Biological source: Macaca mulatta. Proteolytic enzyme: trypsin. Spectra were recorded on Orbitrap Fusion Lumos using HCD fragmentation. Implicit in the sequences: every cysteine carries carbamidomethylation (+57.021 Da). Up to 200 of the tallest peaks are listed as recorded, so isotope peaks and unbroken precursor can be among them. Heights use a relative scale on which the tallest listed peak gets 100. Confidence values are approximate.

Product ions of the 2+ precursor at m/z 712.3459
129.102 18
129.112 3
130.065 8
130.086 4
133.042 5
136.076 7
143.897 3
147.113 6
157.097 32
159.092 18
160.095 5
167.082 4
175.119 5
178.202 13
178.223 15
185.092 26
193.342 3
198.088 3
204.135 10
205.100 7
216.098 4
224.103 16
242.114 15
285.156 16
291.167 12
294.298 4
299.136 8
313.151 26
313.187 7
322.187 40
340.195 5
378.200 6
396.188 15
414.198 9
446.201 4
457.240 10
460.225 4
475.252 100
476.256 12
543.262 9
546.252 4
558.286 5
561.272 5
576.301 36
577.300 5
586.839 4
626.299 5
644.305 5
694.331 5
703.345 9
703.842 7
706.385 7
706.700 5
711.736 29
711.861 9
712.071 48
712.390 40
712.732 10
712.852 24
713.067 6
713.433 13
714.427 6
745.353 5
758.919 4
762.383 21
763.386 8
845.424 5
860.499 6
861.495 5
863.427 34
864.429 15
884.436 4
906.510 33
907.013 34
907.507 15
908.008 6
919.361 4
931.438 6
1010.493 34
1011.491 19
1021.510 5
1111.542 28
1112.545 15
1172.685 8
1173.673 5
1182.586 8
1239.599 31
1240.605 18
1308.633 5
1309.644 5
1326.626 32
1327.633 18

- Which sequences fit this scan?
  PSGATFTWTPSSGK
Confidence: 99%

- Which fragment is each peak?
  147.113 y1 | 204.135 y2 | 291.167 y3 | 378.200 y4 | 475.252 y5 | 576.301 y6 | 762.383 y7 | 863.427 y8 | 1010.493 y9 | 1111.542 y10 | 1182.586 y11 | 1239.599 y12 | 1326.626 y13 | 185.092 b2 | 242.114 b3 | 313.151 b4 | 414.198 b5 | 561.272 b6 | 129.102 y1-H2O | 130.086 y1-NH3 | 457.240 y5-H2O | 558.286 y6-H2O | 745.353 y7-NH3 | 845.424 y8-H2O | 1308.633 y13-H2O | 167.082 b2-H2O | 224.103 b3-H2O | 396.188 b5-H2O | 543.262 b6-H2O | 644.305 b7-H2O | 931.438 b9-H2O | 157.097 a2 | 285.156 a4 | 703.345 precursor-H2O++ | 198.088 internal SGA-H2O | 216.098 internal SGA | 159.092 Imm-W | 160.095 Imm-W 13C | 476.256 y5 13C | 577.300 y6 13C | 703.842 precursor-H2O++ 13C | 763.386 y7 13C | 864.429 y8 13C | 1011.491 y9 13C | 1112.545 y10 13C | 1240.605 y12 13C | 1309.644 y13-H2O 13C | 1327.633 y13 13C

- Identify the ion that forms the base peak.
  The identity of the m/z 475.252 peak is y5: the last 5 residues (PSSGK), charge 1+.

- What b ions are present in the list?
  b2, b3, b4, b5 and b6.

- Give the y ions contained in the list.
  y1, y2, y3, y4, y5, y6, y7, y8, y9, y10, y11, y12 and y13.

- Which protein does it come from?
  Ig-like domain-containing protein (H9H2V9), residues 155 to 168 (not unique: other genes encoding it, 1).